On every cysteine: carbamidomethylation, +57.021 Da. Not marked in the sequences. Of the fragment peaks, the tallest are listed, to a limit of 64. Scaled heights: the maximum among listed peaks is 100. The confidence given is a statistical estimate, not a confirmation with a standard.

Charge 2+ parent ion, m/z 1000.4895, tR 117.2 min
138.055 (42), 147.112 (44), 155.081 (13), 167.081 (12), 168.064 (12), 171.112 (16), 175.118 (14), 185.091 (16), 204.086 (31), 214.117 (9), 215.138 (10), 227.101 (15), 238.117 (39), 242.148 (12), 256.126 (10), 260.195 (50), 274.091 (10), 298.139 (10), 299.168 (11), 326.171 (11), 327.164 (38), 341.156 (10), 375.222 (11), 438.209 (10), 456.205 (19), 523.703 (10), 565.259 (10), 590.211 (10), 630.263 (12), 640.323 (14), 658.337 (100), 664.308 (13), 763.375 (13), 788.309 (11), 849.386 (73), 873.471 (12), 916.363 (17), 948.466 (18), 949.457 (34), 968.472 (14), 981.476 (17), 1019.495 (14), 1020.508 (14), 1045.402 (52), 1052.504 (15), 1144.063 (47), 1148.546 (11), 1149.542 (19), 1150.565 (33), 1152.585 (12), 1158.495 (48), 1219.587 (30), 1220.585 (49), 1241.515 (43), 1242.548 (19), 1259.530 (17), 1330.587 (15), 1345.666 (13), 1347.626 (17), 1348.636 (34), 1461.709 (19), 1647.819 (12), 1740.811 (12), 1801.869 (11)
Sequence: TPGPWLQ[+0.9840]AEAVGQSSDDIK
Certainty: 0.98
Other candidates: -
PTMs: deamidation on Q7
Monoisotopic mass: 1998.9535 Da
Bonds covered: 14 of 18
Protein: WAS/WASL interacting protein family member 3 (WIPF3, A0A1D5RB54)
Location: 453-471
Observed mass: 1998.964 Da
Residues the ladder does not order: T1-P2, G12-Q13, S14-D16
Fragment annotation:
mz,ion
147.112,y1
171.112,a2
238.117,b3-H2O
256.126,b3
260.195,y2
375.222,y3
664.308,y6
763.375,b7-H2O
849.386,y8
948.466,y9
981.476,b9
1019.495,y10
1020.508,y10 isotope
1052.504,b10
1148.546,y11
1219.587,y12
1330.587,y13-H2O
1348.636,y13
1461.709,y14
1647.819,y15
1801.869,y17

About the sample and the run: Species listed for the study: Macaca mulatta and Rattus norvegicus. Sample conditions: material: dorsolateral prefrontal cortex; time: 28.6 years of age; age group: aged; extract: heat-stable fraction, total lysate (unenriched). The proteins underwent trypsin digestion. The data come from Q Exactive.